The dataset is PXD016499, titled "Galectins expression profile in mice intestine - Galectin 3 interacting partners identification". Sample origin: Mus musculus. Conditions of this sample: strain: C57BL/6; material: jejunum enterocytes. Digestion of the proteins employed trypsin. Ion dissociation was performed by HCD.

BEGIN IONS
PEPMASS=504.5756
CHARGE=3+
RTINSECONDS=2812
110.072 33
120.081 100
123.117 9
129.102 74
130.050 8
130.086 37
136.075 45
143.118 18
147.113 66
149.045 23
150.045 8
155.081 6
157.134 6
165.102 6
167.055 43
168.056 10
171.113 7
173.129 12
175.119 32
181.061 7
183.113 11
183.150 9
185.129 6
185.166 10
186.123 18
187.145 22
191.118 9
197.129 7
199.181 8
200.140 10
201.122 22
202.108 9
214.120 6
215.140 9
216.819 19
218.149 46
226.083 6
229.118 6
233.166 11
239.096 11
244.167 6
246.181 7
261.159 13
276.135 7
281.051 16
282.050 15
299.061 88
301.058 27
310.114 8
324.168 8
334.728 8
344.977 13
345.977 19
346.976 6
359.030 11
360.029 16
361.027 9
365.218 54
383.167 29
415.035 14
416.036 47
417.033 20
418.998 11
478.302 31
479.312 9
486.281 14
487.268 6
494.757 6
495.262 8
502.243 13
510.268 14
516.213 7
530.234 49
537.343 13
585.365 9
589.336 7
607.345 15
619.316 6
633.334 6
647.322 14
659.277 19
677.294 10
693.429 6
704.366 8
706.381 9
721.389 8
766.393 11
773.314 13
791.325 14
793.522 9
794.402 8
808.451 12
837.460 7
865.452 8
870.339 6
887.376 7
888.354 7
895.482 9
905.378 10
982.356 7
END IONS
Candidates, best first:
1. EDRFENNELFAK (very strong)
Modified residues: none; Theoretical neutral mass: 1510.7052 Da; Cleavages seen: 7 of 11; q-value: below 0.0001; Protein's organism: Mus musculus; Residues the ladder does not order: E1-E5
Peaks accounted for:
120.081  imm F
129.102  y_1-H2O
130.086  y_1-NH3
147.113  y_1
183.113  y_3++
200.140  y_2-H2O
201.122  y_2-NH3
218.149  y_2
365.218  y_3
383.167  b_3-H2O
478.302  y_4
530.234  b_4-H2O
589.336  y_5-H2O
607.345  y_5
659.277  b_5-H2O
677.294  b_5
704.366  y_6-NH3
721.389  y_6
773.314  b_6-H2O
791.325  b_6
888.354  b_7-NH3
905.378  b_7